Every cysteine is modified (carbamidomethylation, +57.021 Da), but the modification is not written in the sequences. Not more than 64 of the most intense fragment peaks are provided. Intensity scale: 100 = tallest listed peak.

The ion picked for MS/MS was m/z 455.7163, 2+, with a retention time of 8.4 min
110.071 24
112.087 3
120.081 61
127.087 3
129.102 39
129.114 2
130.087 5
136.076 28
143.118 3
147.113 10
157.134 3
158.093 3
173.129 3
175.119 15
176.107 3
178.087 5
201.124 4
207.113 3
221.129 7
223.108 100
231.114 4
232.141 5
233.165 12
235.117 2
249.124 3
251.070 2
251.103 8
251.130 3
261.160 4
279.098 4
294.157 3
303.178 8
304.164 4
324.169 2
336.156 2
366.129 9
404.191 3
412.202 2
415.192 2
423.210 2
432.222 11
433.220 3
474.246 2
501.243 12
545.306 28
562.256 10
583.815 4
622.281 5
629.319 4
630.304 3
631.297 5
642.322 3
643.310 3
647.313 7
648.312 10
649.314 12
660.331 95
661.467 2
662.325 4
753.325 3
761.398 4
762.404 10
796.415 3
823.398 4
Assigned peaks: imm. R-NH3 (112.09), imm. R (129.11), imm. Y (136.08), y1-NH3 (158.09), y1 (175.12), a2 (223.11), b2 (251.10), int YD (279.10), y2 (304.16), b3 (366.13), y6 2+ (412.20), y3-NH3 (415.19), y3 (432.22), y4 (545.31), y5-H2O (642.32), y5-NH3 (643.31), y5 (660.33), y6 (823.40)
Leading candidate: SYDLQER (prob. 0.99)
Mass error: -1.3 ppm; Share of listed intensity explained: 49%; Cleavages seen: 6 of 6; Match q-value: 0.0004

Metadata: Organism of origin: Scophthalmus maximus. The sample: material: liver lipid droplets; time: 48 hours post-injection; treatment: PBS injection (control). Protease used: trypsin. Which instrument and fragmentation? Q Exactive HF and HCD.